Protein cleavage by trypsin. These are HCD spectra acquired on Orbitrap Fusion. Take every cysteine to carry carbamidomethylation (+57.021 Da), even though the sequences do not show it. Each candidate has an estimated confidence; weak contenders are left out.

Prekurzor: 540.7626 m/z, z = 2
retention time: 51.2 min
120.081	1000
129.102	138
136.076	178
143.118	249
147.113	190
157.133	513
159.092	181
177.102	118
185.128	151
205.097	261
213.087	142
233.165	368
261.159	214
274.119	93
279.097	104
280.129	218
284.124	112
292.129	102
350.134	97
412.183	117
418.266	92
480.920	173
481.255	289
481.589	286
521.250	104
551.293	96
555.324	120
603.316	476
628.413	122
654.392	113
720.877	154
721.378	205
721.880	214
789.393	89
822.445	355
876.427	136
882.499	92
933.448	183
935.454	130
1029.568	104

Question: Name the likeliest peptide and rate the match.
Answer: FGSWPEVMK
Probability correct: 0.99

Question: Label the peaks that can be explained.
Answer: 120.081 [imm F]; 129.102 [y1-H2O]; 147.113 [y1]; 159.092 [imm W]; 177.102 [a2]; 205.097 [b2]; 274.119 [b3-H2O]; 292.129 [b3]; 603.316 [y5]; 789.393 [y6]; 876.427 [y7]; 933.448 [y8]

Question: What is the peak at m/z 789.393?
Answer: Peak m/z 789.393 -> y6: the last 6 residues (WPEVMK), charge 1+.

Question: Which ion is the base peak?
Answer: The peak at m/z 120.081 belongs to imm F, i.e. the immonium ion of phenylalanine.

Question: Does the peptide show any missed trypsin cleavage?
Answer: None.

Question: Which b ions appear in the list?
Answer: b2 and b3.